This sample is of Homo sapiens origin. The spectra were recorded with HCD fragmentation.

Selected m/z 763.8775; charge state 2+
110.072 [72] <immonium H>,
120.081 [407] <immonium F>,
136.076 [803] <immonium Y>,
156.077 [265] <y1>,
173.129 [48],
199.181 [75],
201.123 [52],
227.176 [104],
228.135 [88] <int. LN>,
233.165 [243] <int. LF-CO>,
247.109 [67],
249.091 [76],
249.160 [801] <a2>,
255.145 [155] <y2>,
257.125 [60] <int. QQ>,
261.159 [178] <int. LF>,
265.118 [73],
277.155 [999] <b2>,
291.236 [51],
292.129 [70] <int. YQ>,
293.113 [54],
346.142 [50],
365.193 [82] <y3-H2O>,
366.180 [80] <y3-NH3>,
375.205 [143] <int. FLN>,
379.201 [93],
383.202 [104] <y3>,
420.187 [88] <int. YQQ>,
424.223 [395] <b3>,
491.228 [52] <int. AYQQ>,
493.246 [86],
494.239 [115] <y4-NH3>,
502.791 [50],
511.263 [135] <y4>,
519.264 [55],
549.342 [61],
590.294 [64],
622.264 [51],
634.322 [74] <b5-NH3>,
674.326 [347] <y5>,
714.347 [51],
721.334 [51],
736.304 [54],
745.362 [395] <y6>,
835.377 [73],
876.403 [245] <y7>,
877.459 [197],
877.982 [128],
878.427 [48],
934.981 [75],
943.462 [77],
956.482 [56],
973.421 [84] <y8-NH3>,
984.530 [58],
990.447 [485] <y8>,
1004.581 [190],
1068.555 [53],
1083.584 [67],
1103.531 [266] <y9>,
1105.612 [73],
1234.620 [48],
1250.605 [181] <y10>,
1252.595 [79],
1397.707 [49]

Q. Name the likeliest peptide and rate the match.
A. YLFLNMAYQQVH
Assignment confidence: 0.99

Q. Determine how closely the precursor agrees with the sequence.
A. Theoretical m/z 763.8767; mass error +1.1 ppm.

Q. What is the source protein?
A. Metalloreductase STEAP2 (STEAP2, Q8NFT2), residues 331 to 342.

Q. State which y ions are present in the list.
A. y1, y2, y3, y4, y5, y6, y7, y8, y9 and y10.

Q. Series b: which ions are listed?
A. b2 and b3.